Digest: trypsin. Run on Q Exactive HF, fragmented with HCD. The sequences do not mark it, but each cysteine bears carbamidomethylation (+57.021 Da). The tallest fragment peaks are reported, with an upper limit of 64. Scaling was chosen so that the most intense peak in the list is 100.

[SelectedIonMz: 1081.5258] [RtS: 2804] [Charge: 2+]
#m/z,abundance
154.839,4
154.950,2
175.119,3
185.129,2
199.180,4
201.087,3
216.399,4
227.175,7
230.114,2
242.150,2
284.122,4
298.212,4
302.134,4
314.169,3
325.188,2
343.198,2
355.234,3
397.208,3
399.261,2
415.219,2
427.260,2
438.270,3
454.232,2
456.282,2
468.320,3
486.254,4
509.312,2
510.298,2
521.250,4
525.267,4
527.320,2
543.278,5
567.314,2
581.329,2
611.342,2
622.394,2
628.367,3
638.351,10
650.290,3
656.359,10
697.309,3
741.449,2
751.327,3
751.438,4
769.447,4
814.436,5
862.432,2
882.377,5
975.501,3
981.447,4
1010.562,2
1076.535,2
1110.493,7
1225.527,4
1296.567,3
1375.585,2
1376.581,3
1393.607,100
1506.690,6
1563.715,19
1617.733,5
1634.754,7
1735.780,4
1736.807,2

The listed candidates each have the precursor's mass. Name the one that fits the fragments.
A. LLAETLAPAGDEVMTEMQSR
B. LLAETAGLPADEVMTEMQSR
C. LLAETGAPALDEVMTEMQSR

B fits best. Matching the b and y ions to the spectrum gives 13 for A, 20 for B and 15 for C.

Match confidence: 99%
Fragment annotation:
y12 1393.607
y14 1563.715
b7 656.359
b7-H2O 638.351
b2 227.175
y15 1634.754
y9 1110.493
y13 1506.690
y15-NH3 1617.733
y7 882.377
int PAD 284.122
y10 1225.527
y4 521.250
b8-H2O 751.438
a2 199.180
b8 769.447
int AET 302.134
b3 298.212
y16 1735.780
y8 981.447
y1 175.119
a7 628.367
y12++ 697.309
int AE 201.087
y11 1296.567
int LAE 314.169
int LPAD 397.208
y6 751.327
y5 650.290
y12-NH3 1376.581
b4 427.260
int LAET 415.219
a8 741.449
b6-H2O 581.329
b5-H2O 510.298
int TAG 230.114
int AGL 242.150
y12-H2O 1375.585
a4 399.261
int TAGL 343.198
int LA 185.129